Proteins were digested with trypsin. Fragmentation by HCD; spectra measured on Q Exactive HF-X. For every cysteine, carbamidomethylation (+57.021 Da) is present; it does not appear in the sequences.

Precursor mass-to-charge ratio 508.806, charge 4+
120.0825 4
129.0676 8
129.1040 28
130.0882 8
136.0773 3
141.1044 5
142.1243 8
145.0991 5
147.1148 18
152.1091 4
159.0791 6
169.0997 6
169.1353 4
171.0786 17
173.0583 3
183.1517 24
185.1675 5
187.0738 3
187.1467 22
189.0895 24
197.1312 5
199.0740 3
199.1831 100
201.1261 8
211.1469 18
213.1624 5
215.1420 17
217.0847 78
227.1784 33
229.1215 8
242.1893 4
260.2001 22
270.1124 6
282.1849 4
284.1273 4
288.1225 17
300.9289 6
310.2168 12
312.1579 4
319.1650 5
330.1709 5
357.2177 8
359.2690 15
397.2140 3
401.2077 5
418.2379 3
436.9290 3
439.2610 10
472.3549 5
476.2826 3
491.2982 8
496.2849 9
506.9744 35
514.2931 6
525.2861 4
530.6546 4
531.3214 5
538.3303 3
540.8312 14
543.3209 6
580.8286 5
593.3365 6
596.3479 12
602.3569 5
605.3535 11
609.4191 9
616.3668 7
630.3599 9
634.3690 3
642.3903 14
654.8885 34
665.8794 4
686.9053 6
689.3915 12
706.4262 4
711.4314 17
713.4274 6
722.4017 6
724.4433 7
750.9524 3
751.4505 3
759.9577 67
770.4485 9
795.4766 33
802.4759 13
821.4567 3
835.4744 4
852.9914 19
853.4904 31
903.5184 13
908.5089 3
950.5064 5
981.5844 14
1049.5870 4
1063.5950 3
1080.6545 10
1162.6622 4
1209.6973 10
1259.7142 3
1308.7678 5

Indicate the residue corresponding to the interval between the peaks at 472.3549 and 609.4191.
Observed difference: 137.0642. Matching residue: histidine (H). Residue mass: 137.0589.

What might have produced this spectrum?
ILTDAPIVEVKEDHIVLK (99%)

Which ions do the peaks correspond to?
129.1040 [y(1)-H2O+] | 130.0882 [y(1)-NH3+] | 141.1044 [internal AP-CO] | 147.1148 [y(1)+] | 159.0791 [internal DA-CO] | 169.0997 [internal AP] | 183.1517 [internal PI-CO] | 185.1675 [internal IV-CO] | 187.0738 [internal DA] | 187.1467 [internal LT-CO] | 189.0895 [internal TD-CO] | 197.1312 [internal LT-H2O] | 199.0740 [internal TD-H2O] | 199.1831 [a(2)+] | 201.1261 [internal VE-CO] | 211.1469 [internal PI] | 213.1624 [internal IV] | 215.1420 [internal LT] | 217.0847 [internal TD] | 227.1784 [b(2)+] | 229.1215 [internal VE] | 242.1893 [y(2)-H2O+] | 260.2001 [y(2)+] | 270.1124 [internal TDA-H2O] | 282.1849 [internal API] | 284.1273 [internal DAP] | 288.1225 [internal TDA] | 310.2168 [b(3)-H2O+] | 312.1579 [internal LTD-H2O] | 330.1709 [internal LTD] | 357.2177 [internal EVK] | 359.2690 [y(3)+] | 397.2140 [internal DAPI] | 401.2077 [internal LTDA] | 418.2379 [y(7)-H2O++] | 436.9290 [y(11)+++] | 439.2610 [internal PIVE] | 472.3549 [y(4)+] | 491.2982 [y(8)++] | 496.2849 [b(5)-H2O+] | 506.9744 [y(13)+++] | 514.2931 [b(5)+] | 530.6546 [y(14)+++] | 538.3303 [internal PIVEV] | 540.8312 [y(9)++] | 593.3365 [b(6)-H2O+] | 596.3479 [y(10)-H2O++] | 605.3535 [y(10)++] | 609.4191 [y(5)+] | 654.8885 [y(11)++] | 706.4262 [b(7)-H2O+] | 711.4314 [y(12)++] | 724.4433 [y(6)+] | 750.9524 [y(13)-H2O++] | 751.4505 [y(13)-NH3++] | 759.9577 [y(13)++] | 795.4766 [y(14)++] | 835.4744 [y(7)-H2O+] | 852.9914 [y(15)++] | 853.4904 [y(7)+] | 903.5184 [y(16)++] | 981.5844 [y(8)+] | 1080.6545 [y(9)+] | 1209.6973 [y(10)+] | 1308.7678 [y(11)+]
Probably co-isolated: KSDVIVIGPGLGLEK/3 at m/z 508.98, with 543.3209 [b(5)+] | 642.3903 [b(6)+] | 713.4274 [y(7)+] | 770.4485 [y(8)+]